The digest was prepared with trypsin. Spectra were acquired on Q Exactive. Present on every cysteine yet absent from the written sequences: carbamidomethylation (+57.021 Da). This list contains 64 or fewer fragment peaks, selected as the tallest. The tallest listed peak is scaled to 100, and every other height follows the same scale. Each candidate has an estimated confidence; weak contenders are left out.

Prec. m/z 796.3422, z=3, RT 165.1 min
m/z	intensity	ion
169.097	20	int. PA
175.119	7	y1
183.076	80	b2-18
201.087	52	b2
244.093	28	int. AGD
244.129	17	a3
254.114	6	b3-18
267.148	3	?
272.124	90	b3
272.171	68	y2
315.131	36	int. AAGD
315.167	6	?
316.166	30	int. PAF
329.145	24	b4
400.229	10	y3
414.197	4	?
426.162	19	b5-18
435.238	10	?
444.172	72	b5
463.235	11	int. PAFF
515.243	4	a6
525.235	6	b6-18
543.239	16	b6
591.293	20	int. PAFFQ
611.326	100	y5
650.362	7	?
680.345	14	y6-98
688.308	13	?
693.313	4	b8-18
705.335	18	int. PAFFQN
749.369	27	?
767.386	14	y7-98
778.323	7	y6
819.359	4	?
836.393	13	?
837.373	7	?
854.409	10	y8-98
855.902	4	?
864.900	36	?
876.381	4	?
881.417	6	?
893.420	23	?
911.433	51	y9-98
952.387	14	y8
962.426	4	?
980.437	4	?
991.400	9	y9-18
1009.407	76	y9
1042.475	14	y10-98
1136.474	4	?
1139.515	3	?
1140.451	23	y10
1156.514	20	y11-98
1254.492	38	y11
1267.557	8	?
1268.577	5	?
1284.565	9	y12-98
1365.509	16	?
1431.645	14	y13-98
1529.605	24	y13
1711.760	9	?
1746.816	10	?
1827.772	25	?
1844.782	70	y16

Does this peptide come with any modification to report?
Yes, the following: acetylation on the N-terminus and phosphorylation on S17.

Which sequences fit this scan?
{"[Acetyl]-SAAGDVPAFFQNMGSSS[Phospho]PNQPR": "99%"}